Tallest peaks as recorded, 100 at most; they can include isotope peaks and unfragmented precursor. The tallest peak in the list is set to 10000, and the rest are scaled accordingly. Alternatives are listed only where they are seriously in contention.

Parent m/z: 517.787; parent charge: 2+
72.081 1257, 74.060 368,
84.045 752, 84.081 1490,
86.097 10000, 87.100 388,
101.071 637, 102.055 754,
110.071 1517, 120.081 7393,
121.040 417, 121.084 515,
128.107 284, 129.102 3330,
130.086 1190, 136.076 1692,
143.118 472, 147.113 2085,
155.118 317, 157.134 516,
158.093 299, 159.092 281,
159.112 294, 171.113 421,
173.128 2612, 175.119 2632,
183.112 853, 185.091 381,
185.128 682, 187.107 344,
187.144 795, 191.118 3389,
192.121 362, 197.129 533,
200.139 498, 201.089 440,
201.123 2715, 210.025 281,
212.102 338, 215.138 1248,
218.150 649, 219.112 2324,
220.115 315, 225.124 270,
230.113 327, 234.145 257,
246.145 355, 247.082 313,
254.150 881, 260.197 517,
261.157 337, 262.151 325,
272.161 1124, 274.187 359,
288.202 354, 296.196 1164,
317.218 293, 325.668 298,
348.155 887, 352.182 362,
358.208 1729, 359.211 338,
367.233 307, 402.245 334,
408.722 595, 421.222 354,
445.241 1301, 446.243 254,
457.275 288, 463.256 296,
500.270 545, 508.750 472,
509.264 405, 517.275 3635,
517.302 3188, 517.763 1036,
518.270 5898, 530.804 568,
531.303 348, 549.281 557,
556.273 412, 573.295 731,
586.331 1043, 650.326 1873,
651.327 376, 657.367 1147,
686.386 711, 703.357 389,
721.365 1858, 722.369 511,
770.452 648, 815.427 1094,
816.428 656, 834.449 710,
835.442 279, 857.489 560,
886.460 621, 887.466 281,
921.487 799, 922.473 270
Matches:
1. ISLATQM[+15.9949]VR [99%]
Chemical formula: C43H79N13O14S | Theoretical neutral mass: 1033.5590 Da | Share of listed intensity explained: 36% | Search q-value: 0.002 | Protein match: T-complex protein 1 subunit epsilon (Cct5, P80316) | Protein's organism: Mus musculus | Cleavage: one end was not made by the enzyme
Annotation:
72.081 imm. V
74.060 imm. T
84.045 imm. Q-NH3
86.097 imm. L/I
87.100 imm. L/I isotope
101.071 imm. Q
158.093 y1-NH3
173.128 a2
175.119 y1
183.112 b2-H2O
201.123 b2
254.150 SLA-H2O internal
272.161 SLA internal
274.187 y2
296.196 b3-H2O
325.668 y5++
352.182 y6-H2O++
367.233 b4-H2O
408.722 y7-H2O++
421.222 y3
549.281 y4
586.331 y5-CH4SO
650.326 y5
651.327 y5 isotope
657.367 y6-CH4SO
703.357 y6-H2O
721.365 y6
722.369 y6 isotope
770.452 y7-CH4SO
834.449 y7
921.487 y8

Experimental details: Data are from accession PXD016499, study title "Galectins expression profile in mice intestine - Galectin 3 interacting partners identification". Species sampled: Mus musculus. Conditions of this sample: strain: C57BL/6; material: jejunum enterocytes. Protein cleavage by trypsin. Method used for fragmentation: HCD.